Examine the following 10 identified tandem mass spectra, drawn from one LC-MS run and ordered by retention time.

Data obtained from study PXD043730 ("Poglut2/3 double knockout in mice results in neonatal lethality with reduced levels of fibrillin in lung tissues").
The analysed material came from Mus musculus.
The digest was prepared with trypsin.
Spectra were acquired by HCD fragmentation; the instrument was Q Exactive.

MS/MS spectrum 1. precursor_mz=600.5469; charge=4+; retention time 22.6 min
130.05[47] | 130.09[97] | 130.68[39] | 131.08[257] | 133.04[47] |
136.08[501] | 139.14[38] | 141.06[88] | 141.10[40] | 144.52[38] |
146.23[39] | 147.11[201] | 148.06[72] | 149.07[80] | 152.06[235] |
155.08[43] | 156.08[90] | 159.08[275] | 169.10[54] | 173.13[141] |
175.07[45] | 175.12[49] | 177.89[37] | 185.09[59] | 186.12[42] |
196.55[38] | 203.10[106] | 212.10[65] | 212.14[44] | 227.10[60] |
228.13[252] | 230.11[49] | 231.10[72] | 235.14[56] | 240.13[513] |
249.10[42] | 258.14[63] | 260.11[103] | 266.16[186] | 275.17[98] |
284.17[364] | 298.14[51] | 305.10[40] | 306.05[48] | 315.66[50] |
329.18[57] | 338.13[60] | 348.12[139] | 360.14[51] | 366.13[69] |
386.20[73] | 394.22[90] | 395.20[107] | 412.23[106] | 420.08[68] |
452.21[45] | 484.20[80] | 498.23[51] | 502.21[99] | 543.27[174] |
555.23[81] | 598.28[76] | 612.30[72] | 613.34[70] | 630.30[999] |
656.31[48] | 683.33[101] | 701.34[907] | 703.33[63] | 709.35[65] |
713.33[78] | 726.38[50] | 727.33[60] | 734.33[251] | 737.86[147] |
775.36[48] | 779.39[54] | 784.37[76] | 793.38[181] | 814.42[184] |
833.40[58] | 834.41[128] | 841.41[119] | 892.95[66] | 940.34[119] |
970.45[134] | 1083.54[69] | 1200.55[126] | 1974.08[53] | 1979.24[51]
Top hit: GTVQTEEKPREDSQLASMQHK (99%)
Mods: none | Molecular formula: C98H163N31O37S | Intensity explained: 56% | From protein: Microtubule-associated protein 4 (Map4, P27546) | Residues the ladder does not order: G1-T2, T5-Q14
Peaks accounted for:
- 130.09: y1-NH3
- 131.08: a2
- 141.06: b2-H2O
- 147.11: y1
- 159.08: b2
- 203.10: TE-CO internal
- 212.10: QT-H2O internal
- 228.13: VQ internal
- 230.11: QT internal
- 231.10: TE internal
- 240.13: b3-H2O
- 258.14: b3
- 260.11: MQ internal
- 266.16: y2-H2O
- 284.17: y2
- 315.66: y5²⁺
- 329.18: TVQ internal
- 386.20: b4
- 394.22: y3-H2O
- 395.20: y3-NH3
- 412.23: y3
- 484.20: SMQH internal
- 498.23: PRED internal
- 543.27: y4
- 598.28: b6-H2O
- 630.30: y5
- 683.33: y6-H2O
- 701.34: y6
- 727.33: b7-H2O
- 784.37: b14-H2O²⁺
- 793.38: b14²⁺
- 814.42: y7

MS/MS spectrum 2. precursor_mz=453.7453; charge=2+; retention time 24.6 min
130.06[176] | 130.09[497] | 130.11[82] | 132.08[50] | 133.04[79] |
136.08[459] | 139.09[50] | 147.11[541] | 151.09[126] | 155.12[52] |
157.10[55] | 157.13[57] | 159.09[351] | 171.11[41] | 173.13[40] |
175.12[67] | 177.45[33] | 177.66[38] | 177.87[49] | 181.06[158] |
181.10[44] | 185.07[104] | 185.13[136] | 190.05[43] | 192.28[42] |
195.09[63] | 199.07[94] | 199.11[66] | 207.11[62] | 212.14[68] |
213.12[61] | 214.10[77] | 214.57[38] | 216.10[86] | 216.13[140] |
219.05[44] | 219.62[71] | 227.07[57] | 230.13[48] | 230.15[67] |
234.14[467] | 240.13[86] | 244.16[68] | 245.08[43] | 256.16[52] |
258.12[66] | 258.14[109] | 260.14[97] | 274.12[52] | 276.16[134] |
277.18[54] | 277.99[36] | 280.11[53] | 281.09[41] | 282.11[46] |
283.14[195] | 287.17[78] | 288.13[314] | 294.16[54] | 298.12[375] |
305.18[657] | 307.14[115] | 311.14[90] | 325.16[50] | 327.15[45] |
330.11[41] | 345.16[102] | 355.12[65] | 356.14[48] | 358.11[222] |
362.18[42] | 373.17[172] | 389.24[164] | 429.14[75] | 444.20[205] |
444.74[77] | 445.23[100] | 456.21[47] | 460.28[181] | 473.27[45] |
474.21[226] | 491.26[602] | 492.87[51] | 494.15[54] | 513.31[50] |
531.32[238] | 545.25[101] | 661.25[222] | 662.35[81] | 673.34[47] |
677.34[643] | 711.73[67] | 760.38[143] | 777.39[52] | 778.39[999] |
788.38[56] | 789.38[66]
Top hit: KTWWASK (99%)
Mods: none | Molecular formula: C44H63N11O10 | Intensity explained: 52% | From protein: Collagen alpha-2(V) chain (Col5a2, Q3U962) | Residues the ladder does not order: none
Peaks accounted for:
- 130.09: y1-NH3
- 147.11: y1
- 159.09: W immonium
- 212.14: b2-H2O
- 213.12: b2-NH3
- 216.13: y2-H2O
- 230.13: WA-CO internal
- 230.15: b2
- 234.14: y2
- 258.12: WA internal
- 260.14: TW-CO internal
- 287.17: y3-H2O
- 288.13: TW internal
- 305.18: y3
- 373.17: WW internal
- 444.20: WWA internal
- 444.74: parent-H2O²⁺
- 445.23: parent-NH3²⁺
- 474.21: TWW internal
- 491.26: y4
- 545.25: TWWA internal
- 673.34: b5
- 677.34: y5
- 760.38: b6
- 778.39: y6

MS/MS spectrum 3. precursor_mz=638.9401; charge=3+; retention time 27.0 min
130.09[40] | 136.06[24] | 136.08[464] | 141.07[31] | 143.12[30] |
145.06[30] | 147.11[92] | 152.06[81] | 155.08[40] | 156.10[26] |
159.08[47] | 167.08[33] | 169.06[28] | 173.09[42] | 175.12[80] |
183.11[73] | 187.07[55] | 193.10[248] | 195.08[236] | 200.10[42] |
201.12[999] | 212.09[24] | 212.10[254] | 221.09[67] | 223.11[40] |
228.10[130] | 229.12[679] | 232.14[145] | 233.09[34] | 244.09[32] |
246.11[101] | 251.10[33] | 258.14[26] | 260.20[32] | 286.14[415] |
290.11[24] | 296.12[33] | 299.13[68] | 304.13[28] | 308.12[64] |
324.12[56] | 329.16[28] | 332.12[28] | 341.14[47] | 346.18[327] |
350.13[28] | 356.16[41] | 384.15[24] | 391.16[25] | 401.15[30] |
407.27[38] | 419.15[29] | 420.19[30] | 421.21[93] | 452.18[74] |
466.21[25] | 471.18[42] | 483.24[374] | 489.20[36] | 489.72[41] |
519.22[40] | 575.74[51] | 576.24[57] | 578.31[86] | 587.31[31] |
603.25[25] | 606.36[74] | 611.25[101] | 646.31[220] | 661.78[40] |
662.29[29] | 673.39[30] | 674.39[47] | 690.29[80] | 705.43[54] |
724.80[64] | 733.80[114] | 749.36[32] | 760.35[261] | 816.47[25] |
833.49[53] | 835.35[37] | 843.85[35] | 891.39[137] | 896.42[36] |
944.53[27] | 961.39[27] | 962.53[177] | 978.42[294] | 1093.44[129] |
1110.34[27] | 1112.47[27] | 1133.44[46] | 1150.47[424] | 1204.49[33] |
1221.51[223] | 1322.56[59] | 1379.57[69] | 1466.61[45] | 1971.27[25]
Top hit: VEGYSGTAGDSMNYHNGR (99%)
Mods: none | Molecular formula: C78H115N25O30S | Intensity explained: 74% | From protein: Tenascin (Tnc, Q80YX1) | Residues the ladder does not order: V1-E2
Peaks accounted for:
- 136.08: Y immonium
- 141.07: GT-H2O internal
- 145.06: SG internal
- 155.08: TA-H2O internal
- 159.08: GT internal
- 169.06: EG-H2O internal
- 173.09: TA internal
- 175.12: y1
- 187.07: EG internal
- 193.10: GY-CO internal
- 201.12: a2
- 221.09: GY internal
- 223.11: YS-CO internal
- 228.10: SGT-H2O internal
- 229.12: b2
- 232.14: y2
- 233.09: YS-H2O internal
- 244.09: AGD internal
- 246.11: SGT internal
- 251.10: YS internal
- 258.14: a3
- 286.14: b3
- 290.11: GYS-H2O internal
- 308.12: GYS internal
- 329.16: y3-NH3
- 332.12: EGY-H2O internal
- 346.18: y3
- 350.13: EGY internal
- 466.21: y4-NH3
- 483.24: y4
- 489.72: y8²⁺
- 575.74: y10²⁺
- 611.25: y11²⁺
- 646.31: y5
- 661.78: y12²⁺
- 690.29: y13²⁺
- 724.80: y14-H2O²⁺
- 733.80: y14²⁺
- 760.35: y6
- 835.35: y16-NH3²⁺
- 843.85: y16²⁺
- 891.39: y7
- 961.39: y8-NH3
- 978.42: y8
- 1093.44: y9
- 1133.44: y10-NH3
- 1150.47: y10
- 1204.49: y11-NH3
- 1221.51: y11
- 1322.56: y12
- 1379.57: y13
- 1466.61: y14

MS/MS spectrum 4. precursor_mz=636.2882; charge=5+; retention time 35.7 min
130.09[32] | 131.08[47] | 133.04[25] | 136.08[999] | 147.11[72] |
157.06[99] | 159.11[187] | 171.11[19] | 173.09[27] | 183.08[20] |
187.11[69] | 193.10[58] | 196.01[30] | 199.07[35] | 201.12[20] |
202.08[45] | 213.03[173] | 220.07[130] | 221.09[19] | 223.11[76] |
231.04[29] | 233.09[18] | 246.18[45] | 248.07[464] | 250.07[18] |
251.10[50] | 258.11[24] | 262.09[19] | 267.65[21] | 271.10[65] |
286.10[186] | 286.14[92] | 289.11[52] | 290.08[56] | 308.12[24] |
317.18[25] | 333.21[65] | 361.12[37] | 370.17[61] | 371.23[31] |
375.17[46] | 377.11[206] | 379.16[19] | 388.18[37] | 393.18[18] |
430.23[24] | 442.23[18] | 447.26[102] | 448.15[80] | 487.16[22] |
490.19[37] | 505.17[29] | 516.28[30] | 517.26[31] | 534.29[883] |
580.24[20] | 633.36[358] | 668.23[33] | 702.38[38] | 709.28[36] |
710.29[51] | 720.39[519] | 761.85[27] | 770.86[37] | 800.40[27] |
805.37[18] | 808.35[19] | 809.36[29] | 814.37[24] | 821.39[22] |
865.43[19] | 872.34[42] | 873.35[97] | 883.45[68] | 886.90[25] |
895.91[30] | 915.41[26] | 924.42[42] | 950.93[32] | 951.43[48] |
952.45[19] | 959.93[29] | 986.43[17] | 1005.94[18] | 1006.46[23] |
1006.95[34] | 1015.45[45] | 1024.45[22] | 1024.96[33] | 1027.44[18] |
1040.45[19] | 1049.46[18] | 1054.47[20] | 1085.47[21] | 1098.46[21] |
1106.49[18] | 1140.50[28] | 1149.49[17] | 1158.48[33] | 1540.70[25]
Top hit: SC[+57.0215]EAGYSPSYKEDKHFGYTSYSVSNSVK (90%)
Mods: carbamidomethylation on C2 | Molecular formula: C139H201N35O49S | Intensity explained: 71% | From protein: Cathepsin B (Ctsb, P10605) | Residues the ladder does not order: S1-C2, S7-S20
Peaks accounted for:
- 130.09: y1-NH3
- 133.04: C(cam) immonium
- 136.08: Y immonium
- 147.11: y1
- 159.11: SV-CO internal
- 187.11: SV internal
- 193.10: GY-CO internal
- 202.08: SN internal
- 220.07: a2
- 221.09: GY internal
- 223.11: YS-CO internal
- 233.09: YS-H2O internal
- 246.18: y2
- 248.07: b2
- 251.10: YS internal
- 258.11: EAG internal
- 262.09: C[+57.0215]E-CO internal
- 267.65: y5²⁺
- 271.10: SNS-H2O internal
- 289.11: SNS internal
- 290.08: C[+57.0215]E internal
- 308.12: GYS internal
- 317.18: y6²⁺
- 333.21: y3
- 361.12: C[+57.0215]EA internal
- 377.11: b3
- 379.16: AGYS internal
- 388.18: SVSN internal
- 430.23: y4-NH3
- 442.23: y8²⁺
- 447.26: y4
- 448.15: b4
- 487.16: b5-H2O
- 505.17: b5
- 517.26: y5-NH3
- 534.29: y5
- 633.36: y6
- 668.23: b6
- 702.38: y7-H2O
- 720.39: y7
- 865.43: y8-H2O
- 883.45: y8
Likely also present: LGDLYEEEM[+15.9949]R [z=2] - b2 171.11, b3 286.14, y4 580.24, y5 709.28, y6 872.34

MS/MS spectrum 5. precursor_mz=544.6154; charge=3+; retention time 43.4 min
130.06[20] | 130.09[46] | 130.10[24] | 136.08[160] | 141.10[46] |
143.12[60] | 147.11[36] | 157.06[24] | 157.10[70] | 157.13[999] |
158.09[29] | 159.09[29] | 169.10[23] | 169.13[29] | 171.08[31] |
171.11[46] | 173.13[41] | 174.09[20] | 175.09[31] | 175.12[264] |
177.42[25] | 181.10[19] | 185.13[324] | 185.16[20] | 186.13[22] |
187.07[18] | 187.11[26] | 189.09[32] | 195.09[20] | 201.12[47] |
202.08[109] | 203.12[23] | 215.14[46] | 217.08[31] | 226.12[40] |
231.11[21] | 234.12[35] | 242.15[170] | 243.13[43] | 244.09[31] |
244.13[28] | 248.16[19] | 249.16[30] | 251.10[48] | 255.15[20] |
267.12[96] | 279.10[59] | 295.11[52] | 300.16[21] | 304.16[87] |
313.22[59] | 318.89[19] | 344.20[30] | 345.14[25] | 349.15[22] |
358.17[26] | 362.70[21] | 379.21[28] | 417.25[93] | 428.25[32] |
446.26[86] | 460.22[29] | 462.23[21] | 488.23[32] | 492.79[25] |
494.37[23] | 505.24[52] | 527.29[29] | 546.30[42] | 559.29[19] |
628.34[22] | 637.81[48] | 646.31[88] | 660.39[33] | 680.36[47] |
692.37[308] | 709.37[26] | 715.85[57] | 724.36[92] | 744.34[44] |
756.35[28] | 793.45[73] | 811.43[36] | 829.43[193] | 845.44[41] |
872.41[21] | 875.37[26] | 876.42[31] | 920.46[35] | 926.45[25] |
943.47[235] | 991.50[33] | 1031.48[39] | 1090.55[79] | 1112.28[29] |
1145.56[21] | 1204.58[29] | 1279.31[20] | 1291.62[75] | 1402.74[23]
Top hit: ALGVSNFNHFQIER (99%)
Mods: none | Molecular formula: C73H110N22O21 | Intensity explained: 62% | Residues the ladder does not order: A1-L2, F10-Q11
Peaks accounted for:
- 143.12: LG-CO internal
- 157.10: GV internal
- 157.13: a2
- 158.09: y1-NH3
- 169.10: VS-H2O internal
- 171.11: LG internal
- 174.09: SN-CO internal
- 175.12: y1
- 185.13: b2
- 186.13: b2 13C
- 187.11: VS internal
- 202.08: SN internal
- 215.14: IE-CO internal
- 226.12: GVS-H2O internal
- 242.15: b3
- 243.13: IE internal
- 244.13: GVS internal
- 304.16: y2
- 349.15: SNF internal
- 358.17: GVSN internal
- 417.25: y3
- 428.25: b5
- 527.29: y4-H2O
- 646.31: y10²⁺
- 692.37: y5
- 715.85: y12-NH3²⁺
- 724.36: y12²⁺
- 811.43: y6-H2O
- 829.43: y6
- 926.45: y7-NH3
- 943.47: y7
- 1090.55: y8
- 1204.58: y9
- 1291.62: y10

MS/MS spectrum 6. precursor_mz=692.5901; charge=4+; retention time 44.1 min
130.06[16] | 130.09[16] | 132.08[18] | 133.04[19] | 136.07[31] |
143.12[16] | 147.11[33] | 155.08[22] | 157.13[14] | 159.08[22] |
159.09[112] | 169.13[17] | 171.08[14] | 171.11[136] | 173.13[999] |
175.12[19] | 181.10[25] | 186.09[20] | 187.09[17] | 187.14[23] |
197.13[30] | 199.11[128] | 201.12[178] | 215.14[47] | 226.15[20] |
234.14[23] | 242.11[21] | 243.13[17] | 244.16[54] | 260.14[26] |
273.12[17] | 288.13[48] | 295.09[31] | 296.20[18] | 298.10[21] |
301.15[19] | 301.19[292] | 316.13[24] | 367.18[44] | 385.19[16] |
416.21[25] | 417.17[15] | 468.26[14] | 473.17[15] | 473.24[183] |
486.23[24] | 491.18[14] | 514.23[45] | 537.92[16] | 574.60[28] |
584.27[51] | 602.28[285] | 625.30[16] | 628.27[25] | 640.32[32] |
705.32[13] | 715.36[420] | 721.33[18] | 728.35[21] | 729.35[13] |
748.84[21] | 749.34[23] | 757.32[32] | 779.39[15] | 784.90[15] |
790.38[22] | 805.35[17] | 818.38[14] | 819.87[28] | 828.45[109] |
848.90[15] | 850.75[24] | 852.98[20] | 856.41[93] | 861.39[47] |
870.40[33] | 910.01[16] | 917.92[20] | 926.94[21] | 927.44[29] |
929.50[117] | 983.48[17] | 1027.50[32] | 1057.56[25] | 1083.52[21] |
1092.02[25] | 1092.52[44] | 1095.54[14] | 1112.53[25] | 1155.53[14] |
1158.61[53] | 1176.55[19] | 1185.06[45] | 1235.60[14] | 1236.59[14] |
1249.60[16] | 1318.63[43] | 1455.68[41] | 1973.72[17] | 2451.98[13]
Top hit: SLPTWENENKIHC[+57.0215]TQTLLEGDGPK (99%)
Mods: carbamidomethylation on C13 | Molecular formula: C119H187N33O41S | Intensity explained: 80% | From protein: Cellular retinoic acid-binding protein 1 (Crabp1, P62965) | Residues the ladder does not order: S1-L2, N7-K10
Peaks accounted for:
- 130.09: y1-NH3
- 133.04: C(cam) immonium
- 147.11: y1
- 155.08: GP internal
- 159.09: W immonium
- 171.11: PT-CO internal
- 173.13: a2
- 181.10: PT-H2O internal
- 187.14: TL-CO internal
- 197.13: TL-H2O internal
- 199.11: PT internal
- 201.12: b2
- 215.14: TL internal
- 226.15: y2-H2O
- 243.13: LE internal
- 244.16: y2
- 260.14: TW-CO internal
- 288.13: TW internal
- 298.10: HC[+57.0215] internal
- 301.19: y3
- 316.13: WE internal
- 367.18: PTW-H2O internal
- 385.19: PTW internal
- 416.21: y4
- 417.17: TWE internal
- 473.24: y5
- 486.23: NENK internal
- 514.23: PTWE internal
- 584.27: y6-H2O
- 602.28: y6
- 628.27: PTWEN internal
- 715.36: y7
- 728.35: y13²⁺
- 757.32: PTWENE internal
- 784.90: y14²⁺
- 790.38: y20³⁺
- 828.45: y8
- 856.41: y22³⁺
- 929.50: y9
- 1027.50: y18²⁺
- 1057.56: y10
- 1092.02: y19²⁺
- 1092.52: y19²⁺ 13C
- 1158.61: y11
- 1185.06: y20²⁺
- 1235.60: y21²⁺
- 1318.63: y12
- 1455.68: y13

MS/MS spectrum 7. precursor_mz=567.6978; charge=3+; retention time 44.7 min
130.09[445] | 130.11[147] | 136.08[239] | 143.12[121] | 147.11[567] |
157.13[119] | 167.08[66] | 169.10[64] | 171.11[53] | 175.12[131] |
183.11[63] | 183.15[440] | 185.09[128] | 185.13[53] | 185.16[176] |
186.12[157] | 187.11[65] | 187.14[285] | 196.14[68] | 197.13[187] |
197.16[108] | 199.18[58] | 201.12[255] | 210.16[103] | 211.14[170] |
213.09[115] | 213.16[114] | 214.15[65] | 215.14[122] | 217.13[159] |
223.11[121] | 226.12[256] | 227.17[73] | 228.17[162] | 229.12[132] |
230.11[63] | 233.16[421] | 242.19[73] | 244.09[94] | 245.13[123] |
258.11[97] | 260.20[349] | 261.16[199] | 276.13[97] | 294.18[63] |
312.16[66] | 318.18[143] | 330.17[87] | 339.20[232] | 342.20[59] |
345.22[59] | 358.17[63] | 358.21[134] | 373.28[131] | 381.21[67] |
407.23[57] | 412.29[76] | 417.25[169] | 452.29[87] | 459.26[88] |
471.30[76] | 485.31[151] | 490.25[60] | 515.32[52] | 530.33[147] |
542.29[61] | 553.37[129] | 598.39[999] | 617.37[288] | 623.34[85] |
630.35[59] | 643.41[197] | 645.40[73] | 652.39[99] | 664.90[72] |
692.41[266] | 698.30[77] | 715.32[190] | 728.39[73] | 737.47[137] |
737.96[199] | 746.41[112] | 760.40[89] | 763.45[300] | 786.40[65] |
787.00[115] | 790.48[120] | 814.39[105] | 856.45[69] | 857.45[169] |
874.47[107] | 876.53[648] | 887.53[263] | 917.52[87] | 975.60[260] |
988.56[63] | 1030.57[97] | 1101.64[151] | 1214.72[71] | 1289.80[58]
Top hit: KVIAPLRLPDPQILK (99%)
Mods: none | Molecular formula: C80H141N21O19 | Intensity explained: 30% | From protein: Progranulin (Grn, P28798) | Residues the ladder does not order: I3-A4, P5-D10, P11-Q12
Peaks accounted for:
- 130.09: y1-NH3
- 147.11: y1
- 187.14: y3²⁺
- 210.16: b2-H2O
- 211.14: b2-NH3
- 228.17: b2
- 242.19: y2-H2O
- 260.20: y2
- 339.20: PQI internal
- 373.28: y3
- 412.29: b4
- 452.29: PQIL internal
- 598.39: y5
- 645.40: y11²⁺
- 664.90: b12²⁺
- 692.41: PLRLPD internal
- 737.47: y13²⁺
- 737.96: y13²⁺ 13C
- 787.00: y14²⁺
- 1289.80: y11

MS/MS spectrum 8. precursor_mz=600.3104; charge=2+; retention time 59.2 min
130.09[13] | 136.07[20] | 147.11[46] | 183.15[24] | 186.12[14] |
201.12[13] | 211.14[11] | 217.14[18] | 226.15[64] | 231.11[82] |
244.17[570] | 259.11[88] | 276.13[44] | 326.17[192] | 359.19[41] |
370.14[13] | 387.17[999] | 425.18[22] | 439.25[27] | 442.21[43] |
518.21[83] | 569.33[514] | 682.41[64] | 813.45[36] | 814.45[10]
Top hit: [-17.0265]-QFQMIPLDPK (99%)
Mods: cyclisation to pyroglutamate on the N-terminus | Molecular formula: C56H86N12O15S | Intensity explained: 95% | From protein: Thrombospondin-1 (Thbs1, Q80YQ1) | Residues the ladder does not order: Q1-F2, P6-L7
Peaks accounted for:
- 130.09: y1-NH3
- 147.11: y1
- 183.15: IP-CO internal
- 211.14: IP internal
- 226.15: y2-H2O
- 231.11: a2
- 244.17: y2
- 259.11: b2
- 276.13: FQ internal
- 326.17: PLD internal
- 359.19: y3
- 370.14: b3-NH3
- 387.17: b3
- 439.25: IPLD internal
- 518.21: b4
- 569.33: y5
- 682.41: y6
- 813.45: y7

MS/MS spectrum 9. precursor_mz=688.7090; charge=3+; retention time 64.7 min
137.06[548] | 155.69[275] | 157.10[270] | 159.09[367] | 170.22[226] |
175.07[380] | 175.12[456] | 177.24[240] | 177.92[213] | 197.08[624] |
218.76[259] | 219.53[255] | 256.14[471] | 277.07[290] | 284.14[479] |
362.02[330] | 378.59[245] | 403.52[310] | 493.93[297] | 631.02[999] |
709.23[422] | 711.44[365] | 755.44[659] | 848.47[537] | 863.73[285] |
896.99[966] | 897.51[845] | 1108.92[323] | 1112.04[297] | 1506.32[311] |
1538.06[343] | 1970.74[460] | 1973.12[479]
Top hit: SSPPWFIVDRPFLFSIR (90%)
Mods: none | Molecular formula: C101H146N24O23 | Intensity explained: 24% | From protein: Glia-derived nexin (Serpine2, Q07235) | Residues the ladder does not order: F6-I16
Peaks accounted for:
- 159.09: W immonium
- 175.07: b2
- 175.12: y1
- 755.44: y12²⁺
- 848.47: y13²⁺
- 896.99: y14²⁺

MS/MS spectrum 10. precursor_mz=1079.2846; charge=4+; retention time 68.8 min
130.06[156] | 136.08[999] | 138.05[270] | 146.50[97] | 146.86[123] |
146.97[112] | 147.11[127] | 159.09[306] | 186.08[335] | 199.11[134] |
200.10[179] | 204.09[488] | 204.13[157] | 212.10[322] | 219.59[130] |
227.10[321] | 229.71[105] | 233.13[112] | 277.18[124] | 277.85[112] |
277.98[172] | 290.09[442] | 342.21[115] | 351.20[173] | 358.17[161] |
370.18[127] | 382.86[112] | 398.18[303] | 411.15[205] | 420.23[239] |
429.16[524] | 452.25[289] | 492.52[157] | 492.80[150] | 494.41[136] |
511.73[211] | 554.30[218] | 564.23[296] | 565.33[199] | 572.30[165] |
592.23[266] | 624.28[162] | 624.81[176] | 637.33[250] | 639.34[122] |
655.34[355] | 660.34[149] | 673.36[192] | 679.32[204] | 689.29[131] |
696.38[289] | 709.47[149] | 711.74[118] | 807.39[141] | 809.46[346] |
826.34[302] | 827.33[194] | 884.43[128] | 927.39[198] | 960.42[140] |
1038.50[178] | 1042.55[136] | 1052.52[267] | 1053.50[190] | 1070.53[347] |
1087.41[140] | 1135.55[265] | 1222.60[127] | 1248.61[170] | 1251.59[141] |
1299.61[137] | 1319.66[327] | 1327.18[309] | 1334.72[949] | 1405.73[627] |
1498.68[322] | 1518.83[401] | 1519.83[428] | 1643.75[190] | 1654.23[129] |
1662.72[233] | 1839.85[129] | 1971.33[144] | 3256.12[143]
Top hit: AQGTLTTPNWPESDYPPGISC[+57.0215]SWHIIAPSNQVIMLTFGK (90%)
Mods: carbamidomethylation on C21 | Molecular formula: C195H293N49O58S2 | Intensity explained: 55% | From protein: Procollagen C-endopeptidase enhancer 1 (Pcolce, Q61398) | Residues the ladder does not order: A1-Q2, G3-T4, L5-T6, P8-W10, P11-D14, P16-I25, P28-V32
Peaks accounted for:
- 136.08: Y immonium
- 147.11: y1
- 159.09: W immonium
- 199.11: TP internal
- 200.10: b2
- 204.13: y2
- 212.10: PN internal
- 227.10: PE internal
- 351.20: y3
- 358.17: b4
- 398.18: PNW internal
- 429.16: PESD internal
- 452.25: y4
- 554.30: b6-H2O
- 565.33: y5
- 572.30: b6
- 592.23: PESDY internal
- 624.28: PNWPE internal
- 639.34: PSNQVI internal
- 655.34: b7-H2O
- 673.36: b7
- 696.38: y6
- 809.46: y7
- 1052.52: b10-H2O
- 1053.50: b10-NH3
- 1070.53: b10
- 1319.66: y35³⁺
- 1327.18: y24²⁺
- 1334.72: y12
- 1405.73: y13
- 1498.68: b14
- 1518.83: y14
- 1519.83: y14 13C
- 1643.75: b15-H2O